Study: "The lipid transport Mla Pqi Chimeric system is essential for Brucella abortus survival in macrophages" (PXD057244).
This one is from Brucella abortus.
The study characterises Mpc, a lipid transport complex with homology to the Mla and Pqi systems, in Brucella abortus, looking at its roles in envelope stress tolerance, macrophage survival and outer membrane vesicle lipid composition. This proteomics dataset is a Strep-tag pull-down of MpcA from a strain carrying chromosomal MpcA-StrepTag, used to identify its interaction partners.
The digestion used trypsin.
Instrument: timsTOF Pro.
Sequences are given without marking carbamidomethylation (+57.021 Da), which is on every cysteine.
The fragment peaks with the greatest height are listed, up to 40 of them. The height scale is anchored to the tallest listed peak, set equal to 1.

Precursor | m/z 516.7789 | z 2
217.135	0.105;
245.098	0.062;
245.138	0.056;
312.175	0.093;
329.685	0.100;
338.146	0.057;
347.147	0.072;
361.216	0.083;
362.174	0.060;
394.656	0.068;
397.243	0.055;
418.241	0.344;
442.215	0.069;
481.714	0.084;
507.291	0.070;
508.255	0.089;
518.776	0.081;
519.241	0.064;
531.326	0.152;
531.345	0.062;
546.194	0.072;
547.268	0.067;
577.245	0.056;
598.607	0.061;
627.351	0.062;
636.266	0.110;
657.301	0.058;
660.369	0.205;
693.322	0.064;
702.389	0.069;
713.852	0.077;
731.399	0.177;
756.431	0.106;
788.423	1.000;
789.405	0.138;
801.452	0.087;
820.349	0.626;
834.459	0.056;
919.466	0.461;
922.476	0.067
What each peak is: 361.216 y3; 418.241 y4; 531.326 y5; 660.369 y6; 731.399 y7; 788.423 y8; 919.466 y9; 217.135 a2
Peptide: IMGAELGVSR
P(correct): 0.99
Modifications: none
Formula: C43H77N13O14S
Theoretical neutral mass: 1031.5434 Da
Protein: Heme transporter BhuA (BruAb2_0235, Q579L1)
Position in protein: 525-534
Precursor neutral mass: 1031.543 Da
Order not fixed by the main ion series: V8-R10